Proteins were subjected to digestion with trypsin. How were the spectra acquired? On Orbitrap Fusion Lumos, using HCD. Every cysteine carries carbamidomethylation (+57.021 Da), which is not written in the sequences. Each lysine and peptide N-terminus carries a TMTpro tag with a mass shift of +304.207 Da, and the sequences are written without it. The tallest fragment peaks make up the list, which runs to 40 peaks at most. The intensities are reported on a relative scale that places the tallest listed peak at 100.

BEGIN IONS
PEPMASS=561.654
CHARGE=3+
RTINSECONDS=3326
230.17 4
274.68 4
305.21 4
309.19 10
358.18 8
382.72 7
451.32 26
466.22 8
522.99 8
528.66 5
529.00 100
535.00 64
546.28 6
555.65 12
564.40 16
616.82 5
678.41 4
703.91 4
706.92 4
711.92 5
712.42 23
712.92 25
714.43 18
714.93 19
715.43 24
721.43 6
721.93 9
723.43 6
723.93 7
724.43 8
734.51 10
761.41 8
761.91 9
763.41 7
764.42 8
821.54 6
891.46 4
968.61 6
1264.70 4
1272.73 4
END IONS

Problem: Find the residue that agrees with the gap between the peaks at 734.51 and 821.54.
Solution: Here the gap is 87.03, a match for serine (S) with its residue mass of 87.03.

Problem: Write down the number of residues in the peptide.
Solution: Residue count: 9.

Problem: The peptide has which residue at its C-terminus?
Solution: K, that is, lysine.

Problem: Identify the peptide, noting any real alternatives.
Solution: SRS(+79.97)FSGLIK, 85%; else S(+79.97)RSFSGLIK, 10%
Positional isomers that this scan does not fully resolve.

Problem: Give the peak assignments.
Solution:
451.32: y1
564.40: y2
734.51: y4
821.54: y5
968.61: y6
274.68: b2^2+
358.18: b3^2+
616.82: b8^2+
309.19: b3-98^2+
382.72: b4-98^2+
466.22: b5-18^2+
529.00: parent-98^3+
555.65: parent-18^3+
305.21: intact tag

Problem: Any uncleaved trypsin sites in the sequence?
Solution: Number missed: 1, directly after R2.

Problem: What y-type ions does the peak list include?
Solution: y1, y2, y4, y5 and y6.

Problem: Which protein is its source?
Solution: Rho GTPase-activating protein 19 (ARHGAP19, Q14CB8), residues 420 to 428.

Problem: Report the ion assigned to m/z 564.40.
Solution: The ion observed at m/z 564.40 is y2. It represents the last 2 residues (IK), charge 1+.